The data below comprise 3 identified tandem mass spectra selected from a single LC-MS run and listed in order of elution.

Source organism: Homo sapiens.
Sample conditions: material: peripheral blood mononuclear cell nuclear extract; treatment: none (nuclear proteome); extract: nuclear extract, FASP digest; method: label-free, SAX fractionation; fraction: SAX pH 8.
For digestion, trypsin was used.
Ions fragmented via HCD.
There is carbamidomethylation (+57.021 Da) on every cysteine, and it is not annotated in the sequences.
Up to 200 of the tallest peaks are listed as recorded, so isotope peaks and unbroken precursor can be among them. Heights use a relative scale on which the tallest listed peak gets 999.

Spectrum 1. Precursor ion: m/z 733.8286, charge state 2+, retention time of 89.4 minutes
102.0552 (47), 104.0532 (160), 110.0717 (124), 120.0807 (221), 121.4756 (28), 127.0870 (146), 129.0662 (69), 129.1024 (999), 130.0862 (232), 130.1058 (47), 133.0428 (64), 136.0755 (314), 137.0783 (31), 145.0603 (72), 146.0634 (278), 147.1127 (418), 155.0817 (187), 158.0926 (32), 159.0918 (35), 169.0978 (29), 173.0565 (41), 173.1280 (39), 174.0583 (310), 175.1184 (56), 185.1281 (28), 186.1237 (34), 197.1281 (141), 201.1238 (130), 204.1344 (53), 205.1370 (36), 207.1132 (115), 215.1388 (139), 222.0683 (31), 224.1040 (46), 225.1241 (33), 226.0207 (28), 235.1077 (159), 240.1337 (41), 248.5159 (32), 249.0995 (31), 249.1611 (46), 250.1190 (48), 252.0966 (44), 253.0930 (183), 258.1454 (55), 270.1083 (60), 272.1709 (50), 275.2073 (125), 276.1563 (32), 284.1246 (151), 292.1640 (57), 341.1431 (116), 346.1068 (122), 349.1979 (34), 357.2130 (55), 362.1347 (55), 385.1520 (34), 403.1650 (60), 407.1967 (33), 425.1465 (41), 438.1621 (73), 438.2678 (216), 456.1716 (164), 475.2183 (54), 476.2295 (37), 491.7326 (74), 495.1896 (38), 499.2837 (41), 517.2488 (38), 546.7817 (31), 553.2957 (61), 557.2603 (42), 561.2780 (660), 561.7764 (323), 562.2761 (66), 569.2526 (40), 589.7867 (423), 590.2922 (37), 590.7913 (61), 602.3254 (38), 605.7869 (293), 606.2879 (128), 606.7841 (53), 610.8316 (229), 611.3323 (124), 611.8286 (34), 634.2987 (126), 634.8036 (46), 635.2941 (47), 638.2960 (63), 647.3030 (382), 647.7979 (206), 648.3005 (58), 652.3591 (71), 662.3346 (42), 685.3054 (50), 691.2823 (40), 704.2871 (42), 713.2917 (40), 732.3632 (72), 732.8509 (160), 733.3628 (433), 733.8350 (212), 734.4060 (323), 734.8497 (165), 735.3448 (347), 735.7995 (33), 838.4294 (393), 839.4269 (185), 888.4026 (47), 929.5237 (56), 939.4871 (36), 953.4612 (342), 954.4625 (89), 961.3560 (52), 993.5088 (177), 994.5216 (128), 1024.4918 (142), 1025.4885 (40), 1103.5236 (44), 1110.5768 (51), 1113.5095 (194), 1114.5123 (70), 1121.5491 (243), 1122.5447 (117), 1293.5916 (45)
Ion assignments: imm(E) 102.0552 | imm(M) 104.0532 | y1-18 129.1024 | y1-17 130.0862 | y1-18 13C 130.1058 | imm(Y) 136.0755 | imm(Y) 13C 137.0783 | y1 147.1127 | y2 275.2073 | PAD internal 284.1246 | GPAD internal 341.1431 | y3 438.2678 | y4 553.2957 | y10^2 561.2780 | y10^2 13C 561.7764 | y10^2 13C2 562.2761 | PADGEV internal 569.2526 | y11^2 589.7867 | y11^2 13C 590.2922 | y12-17^2 638.2960 | y5 652.3591 | parent^2 733.8350 | y7 838.4294 | y7 13C 839.4269 | y8 953.4612 | y8 13C 954.4625 | y9 1024.4918 | y9 13C 1025.4885 | y10-18 1103.5236 | y10 1121.5491 | y10 13C 1122.5447
Candidate: (+43.01)-MNGPADGEVDYKK [0.90]

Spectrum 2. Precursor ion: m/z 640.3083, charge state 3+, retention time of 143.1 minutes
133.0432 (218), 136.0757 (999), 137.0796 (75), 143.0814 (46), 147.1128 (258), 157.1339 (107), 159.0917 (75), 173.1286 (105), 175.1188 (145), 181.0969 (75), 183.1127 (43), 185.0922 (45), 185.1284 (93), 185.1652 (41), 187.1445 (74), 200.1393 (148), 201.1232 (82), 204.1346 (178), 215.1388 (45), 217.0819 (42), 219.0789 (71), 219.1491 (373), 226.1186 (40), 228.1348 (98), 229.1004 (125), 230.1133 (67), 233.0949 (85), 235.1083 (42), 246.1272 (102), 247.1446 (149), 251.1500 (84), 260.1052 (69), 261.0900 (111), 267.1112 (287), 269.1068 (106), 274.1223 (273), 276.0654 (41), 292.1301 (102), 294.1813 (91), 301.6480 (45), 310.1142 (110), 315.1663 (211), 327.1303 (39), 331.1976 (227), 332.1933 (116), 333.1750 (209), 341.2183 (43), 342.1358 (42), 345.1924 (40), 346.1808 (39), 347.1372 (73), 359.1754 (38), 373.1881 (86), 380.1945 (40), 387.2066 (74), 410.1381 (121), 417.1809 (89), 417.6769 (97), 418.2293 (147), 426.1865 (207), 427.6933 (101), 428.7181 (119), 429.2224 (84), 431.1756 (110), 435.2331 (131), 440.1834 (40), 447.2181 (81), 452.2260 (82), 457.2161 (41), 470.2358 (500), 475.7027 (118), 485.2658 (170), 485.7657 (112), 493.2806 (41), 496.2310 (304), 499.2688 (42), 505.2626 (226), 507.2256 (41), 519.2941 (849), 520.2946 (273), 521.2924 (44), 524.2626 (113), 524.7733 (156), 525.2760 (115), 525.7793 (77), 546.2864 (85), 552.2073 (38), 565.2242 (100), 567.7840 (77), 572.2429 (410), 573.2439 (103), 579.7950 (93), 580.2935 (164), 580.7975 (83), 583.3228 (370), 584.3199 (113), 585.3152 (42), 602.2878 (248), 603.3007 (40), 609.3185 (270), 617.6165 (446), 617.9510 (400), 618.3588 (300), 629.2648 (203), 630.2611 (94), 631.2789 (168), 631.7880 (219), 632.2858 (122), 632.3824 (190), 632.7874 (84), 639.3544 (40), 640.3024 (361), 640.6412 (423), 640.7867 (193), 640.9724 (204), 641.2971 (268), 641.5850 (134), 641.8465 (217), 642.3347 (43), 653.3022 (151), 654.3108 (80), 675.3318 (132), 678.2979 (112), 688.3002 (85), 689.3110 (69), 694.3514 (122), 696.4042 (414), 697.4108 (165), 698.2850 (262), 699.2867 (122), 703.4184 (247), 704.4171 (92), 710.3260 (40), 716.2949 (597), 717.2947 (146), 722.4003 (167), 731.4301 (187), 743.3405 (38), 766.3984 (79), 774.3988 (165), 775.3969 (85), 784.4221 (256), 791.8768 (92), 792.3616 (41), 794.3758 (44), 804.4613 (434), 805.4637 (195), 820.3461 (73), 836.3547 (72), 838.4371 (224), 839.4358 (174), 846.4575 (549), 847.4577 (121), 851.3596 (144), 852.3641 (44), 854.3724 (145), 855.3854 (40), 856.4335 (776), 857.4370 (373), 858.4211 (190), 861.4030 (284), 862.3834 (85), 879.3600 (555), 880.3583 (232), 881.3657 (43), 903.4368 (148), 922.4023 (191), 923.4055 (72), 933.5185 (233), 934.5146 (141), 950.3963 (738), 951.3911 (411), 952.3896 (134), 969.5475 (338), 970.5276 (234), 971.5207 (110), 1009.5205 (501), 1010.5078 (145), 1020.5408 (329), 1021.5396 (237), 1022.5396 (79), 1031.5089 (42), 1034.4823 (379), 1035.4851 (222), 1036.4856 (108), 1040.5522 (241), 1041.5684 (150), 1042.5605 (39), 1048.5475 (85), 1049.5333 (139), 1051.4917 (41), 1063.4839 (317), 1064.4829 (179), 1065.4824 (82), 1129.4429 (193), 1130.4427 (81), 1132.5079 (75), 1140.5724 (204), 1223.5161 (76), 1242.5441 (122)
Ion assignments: imm(C(cam)) 133.0432 | imm(Y) 136.0757 | imm(Y) 13C 137.0796 | y1 147.1128 | y2 204.1346 | y3-18 315.1663 | y3 333.1750 | LHE internal 380.1945 | LCL internal 387.2066 | y7^2 428.7181 | a4 429.2224 | b8-18^2 431.1756 | b8^2 440.1834 | y4-18 452.2260 | b4 457.2161 | y4 470.2358 | b9^2 475.7027 | y8^2 485.2658 | y8^2 13C 485.7657 | LLHE internal 493.2806 | CLLH internal 524.2626 | b5 572.2429 | b5 13C 573.2439 | y5 583.3228 | b6 629.2648 | a7 688.3002 | y6 696.4042 | y6 13C 697.4108 | b7-18 698.2850 | b7-18 13C 699.2867 | b7 716.2949 | b7 13C 717.2947 | a8 851.3596 | a8 13C 852.3641 | y7 856.4335 | y7 13C 857.4370 | b8 879.3600 | b8 13C 880.3583 | b8 13C2 881.3657 | a9 922.4023 | a9 13C 923.4055 | b9 950.3963 | b9 13C 951.3911 | b9 13C2 952.3896 | a10 1035.4851 | a10 13C 1036.4856 | y9 1040.5522 | b10 1063.4839 | b10 13C 1064.4829 | b10 13C2 1065.4824 | b11 1223.5161
Candidate: ARDNN(+0.98)GSYALCLLHEGK [0.95]; else ARDN(+0.98)NGSYALCLLHEGK [0.05]
Probably co-isolated: AGMSETALPGAFK (2+), giving b3 260.1052 | y2 294.1813 | b4 347.1372 | y5 519.2941 | y7 703.4184 | y8 804.4613 | y10 1020.5408

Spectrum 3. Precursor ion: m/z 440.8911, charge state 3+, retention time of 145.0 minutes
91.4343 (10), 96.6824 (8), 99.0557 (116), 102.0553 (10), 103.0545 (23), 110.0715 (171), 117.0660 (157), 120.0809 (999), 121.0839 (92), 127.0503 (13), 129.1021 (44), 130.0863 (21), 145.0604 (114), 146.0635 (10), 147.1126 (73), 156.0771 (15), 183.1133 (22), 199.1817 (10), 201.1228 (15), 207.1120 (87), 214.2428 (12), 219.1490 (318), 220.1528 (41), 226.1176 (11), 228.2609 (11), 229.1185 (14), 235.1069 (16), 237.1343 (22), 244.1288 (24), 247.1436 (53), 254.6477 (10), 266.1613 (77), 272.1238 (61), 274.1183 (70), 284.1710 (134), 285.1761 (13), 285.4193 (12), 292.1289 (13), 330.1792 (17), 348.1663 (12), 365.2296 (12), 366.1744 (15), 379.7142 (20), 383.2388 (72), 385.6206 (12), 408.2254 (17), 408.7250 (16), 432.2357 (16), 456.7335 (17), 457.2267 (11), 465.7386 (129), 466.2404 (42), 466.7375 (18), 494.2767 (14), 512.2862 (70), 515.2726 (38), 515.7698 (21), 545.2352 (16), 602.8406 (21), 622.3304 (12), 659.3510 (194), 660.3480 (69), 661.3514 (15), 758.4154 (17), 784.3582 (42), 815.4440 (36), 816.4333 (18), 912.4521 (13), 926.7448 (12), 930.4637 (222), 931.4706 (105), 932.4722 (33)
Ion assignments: imm(E) 102.0553 | imm(H) 110.0715 | a2 117.0660 | imm(F) 120.0809 | imm(F) 13C 121.0839 | b2-18 127.0503 | y1-18 129.1021 | y1-17 130.0863 | b2 145.0604 | b2 13C 146.0635 | y1 147.1126 | EV-28 internal 201.1228 | SF-28 internal 207.1120 | FV-28 internal 219.1490 | FV-28 internal 13C 220.1528 | EV internal 229.1185 | SF internal 235.1069 | VH internal 237.1343 | FV internal 247.1436 | y2-18 266.1613 | VN(+0.98)G internal 272.1238 | b3-18 274.1183 | y2 284.1710 | y2 13C 285.1761 | b3 292.1289 | y5^2 330.1792 | EVH-18 internal 348.1663 | y3-18 365.2296 | EVH internal 366.1744 | y6^2 379.7142 | y3 383.2388 | y7^2 408.2254 | y7^2 13C 408.7250 | y8-18^2 456.7335 | y8-17^2 457.2267 | y8^2 465.7386 | y8^2 13C 466.2404 | y8^2 13C2 466.7375 | y4-18 494.2767 | y4 512.2862 | y9^2 515.2726 | y9^2 13C 515.7698 | b6-18 545.2352 | y5 659.3510 | y6 758.4154 | y7 815.4440 | y8-18 912.4521 | y8 930.4637 | y8 13C 931.4706 | y8 13C2 932.4722
Candidate: GSFVN(+0.98)GVFEVHK [0.99]